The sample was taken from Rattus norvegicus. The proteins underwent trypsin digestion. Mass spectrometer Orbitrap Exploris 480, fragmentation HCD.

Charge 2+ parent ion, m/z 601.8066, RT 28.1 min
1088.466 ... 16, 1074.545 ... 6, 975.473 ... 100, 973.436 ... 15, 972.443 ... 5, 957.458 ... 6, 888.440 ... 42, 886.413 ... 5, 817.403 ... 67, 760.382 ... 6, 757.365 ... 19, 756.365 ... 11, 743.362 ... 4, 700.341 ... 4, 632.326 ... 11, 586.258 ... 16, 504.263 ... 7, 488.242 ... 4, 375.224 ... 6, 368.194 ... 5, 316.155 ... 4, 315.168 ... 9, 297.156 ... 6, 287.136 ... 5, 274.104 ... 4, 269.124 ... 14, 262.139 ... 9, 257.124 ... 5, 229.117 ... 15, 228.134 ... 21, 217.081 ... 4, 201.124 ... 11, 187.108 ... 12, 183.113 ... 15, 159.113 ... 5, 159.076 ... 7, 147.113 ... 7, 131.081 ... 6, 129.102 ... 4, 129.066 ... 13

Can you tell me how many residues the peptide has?
Residues: 12.

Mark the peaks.
| m/z | ion |
|---|---|
| 147.113 | y1 +K |
| 262.139 | y2 +D |
| 375.224 | y3 +L |
| 504.263 | y4 +E |
| 632.326 | y5 +Q |
| 760.382 | y6 +Q |
| 817.403 | y7 +G |
| 888.440 | y8 +A |
| 975.473 | y9 +S |
| 488.242 | y9++ |
| 1074.545 | y10 +V |
| 129.066 | b2 +GA |
| 228.134 | b3 +V |
| 315.168 | b4 +S |
| 129.102 | y1-H2O |
| 743.362 | y6-NH3 |
| 957.458 | y9-H2O |
| 297.156 | b4-H2O |
| 368.194 | b5-H2O |
| 131.081 | internal SA-CO |
| 159.076 | internal SA |
| 159.113 | internal VS-CO |
| 187.108 | internal VS |
| 201.124 | internal LD-CO |
| 229.117 | internal LD |
| 257.124 | internal QQ |

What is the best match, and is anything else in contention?
GAVSAGQQELDK - high, 99%

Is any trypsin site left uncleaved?
The peptide contains none.